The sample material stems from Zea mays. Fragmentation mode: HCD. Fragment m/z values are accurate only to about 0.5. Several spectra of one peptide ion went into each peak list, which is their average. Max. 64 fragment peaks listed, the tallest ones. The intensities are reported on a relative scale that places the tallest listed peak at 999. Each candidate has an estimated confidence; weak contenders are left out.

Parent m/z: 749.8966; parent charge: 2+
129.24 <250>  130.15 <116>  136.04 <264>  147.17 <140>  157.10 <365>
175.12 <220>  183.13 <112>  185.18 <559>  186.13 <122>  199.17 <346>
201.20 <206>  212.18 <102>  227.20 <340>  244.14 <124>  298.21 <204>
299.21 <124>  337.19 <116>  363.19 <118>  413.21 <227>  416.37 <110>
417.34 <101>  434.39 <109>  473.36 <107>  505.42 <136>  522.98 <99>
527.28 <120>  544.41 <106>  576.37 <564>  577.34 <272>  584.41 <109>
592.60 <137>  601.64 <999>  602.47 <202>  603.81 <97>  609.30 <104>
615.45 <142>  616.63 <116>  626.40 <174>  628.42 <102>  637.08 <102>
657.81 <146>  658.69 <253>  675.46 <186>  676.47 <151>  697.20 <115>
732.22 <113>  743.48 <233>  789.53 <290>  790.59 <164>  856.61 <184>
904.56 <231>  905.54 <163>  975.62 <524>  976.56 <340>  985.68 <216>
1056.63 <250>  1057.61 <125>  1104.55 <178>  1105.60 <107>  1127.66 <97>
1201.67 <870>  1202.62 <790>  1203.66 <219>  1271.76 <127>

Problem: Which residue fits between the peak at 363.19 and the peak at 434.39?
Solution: Difference 71.20, in line with alanine (A) (residue mass 71.04).

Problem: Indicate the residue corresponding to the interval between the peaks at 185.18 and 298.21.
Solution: For a gap of 113.03, the match is leucine or isoleucine (L/I), with residue mass 113.08.

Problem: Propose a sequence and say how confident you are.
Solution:
1. ALLPEADNVAAATSR [near certain, 99%]

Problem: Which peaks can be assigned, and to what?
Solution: 601.64: y12 2+, 1201.67: y12, 1202.62: y12 isotope, 576.37: y6, 185.18: b2, 975.62: y10, 157.10: a2, 976.56: y10 isotope, 789.53: y8, 904.56: y9, 175.12: y1, 298.21: b3, 675.46: y7, 1104.55: y11, 790.59: y8 isotope, 505.42: y5, 363.19: y3, 434.39: y4, 1105.60: y11 isotope

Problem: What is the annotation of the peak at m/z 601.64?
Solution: m/z 601.64 is identified as y12 2+, representing the last 12 residues (PEADNVAAATSR), charge 2+.

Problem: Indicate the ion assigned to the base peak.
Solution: m/z 601.64 corresponds to y12 2+, i.e. the last 12 residues (PEADNVAAATSR), charge 2+.

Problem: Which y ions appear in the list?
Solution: y1, y3, y4, y5, y6, y7, y8, y9, y10, y11 and y12.